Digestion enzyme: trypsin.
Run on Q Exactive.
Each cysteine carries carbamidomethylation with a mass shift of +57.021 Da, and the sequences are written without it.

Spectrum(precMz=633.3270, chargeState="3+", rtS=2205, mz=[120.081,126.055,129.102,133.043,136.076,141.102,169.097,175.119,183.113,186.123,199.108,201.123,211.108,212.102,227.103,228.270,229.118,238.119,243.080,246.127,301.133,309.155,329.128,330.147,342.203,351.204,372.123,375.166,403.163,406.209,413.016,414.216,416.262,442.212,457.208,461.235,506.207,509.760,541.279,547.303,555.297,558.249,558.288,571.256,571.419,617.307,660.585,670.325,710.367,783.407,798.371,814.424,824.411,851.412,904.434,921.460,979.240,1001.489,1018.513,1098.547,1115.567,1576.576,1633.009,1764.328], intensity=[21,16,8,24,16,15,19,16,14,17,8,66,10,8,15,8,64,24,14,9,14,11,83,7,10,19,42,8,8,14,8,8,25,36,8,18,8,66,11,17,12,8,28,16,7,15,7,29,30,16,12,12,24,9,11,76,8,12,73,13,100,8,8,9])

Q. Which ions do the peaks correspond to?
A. 175.119 y1, 416.262 y4, 547.303 y5, 710.367 y6, 824.411 y7, 921.460 y8, 461.235 y8(2+), 1018.513 y9, 509.760 y9(2+), 1115.567 y10, 558.288 y10(2+), 229.118 b2, 342.203 b3, 670.325 b6, 783.407 b7, 904.434 y8-NH3, 1001.489 y9-NH3, 1098.547 y10-NH3, 211.108 b2-H2O, 201.123 a2, 141.102 int. PA-CO, 169.097 int. PA, 212.102 int. PN, 309.155 int. PPN, 329.128 int. PAC, 375.166 int. PNY, 406.209 int. PPPN, 442.212 int. IPAC, 506.207 int. PNYM, 133.043 imm. C(cam), 136.076 imm. Y

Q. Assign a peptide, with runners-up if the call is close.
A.
* EVIPACLPPPNYMVAAR [99%]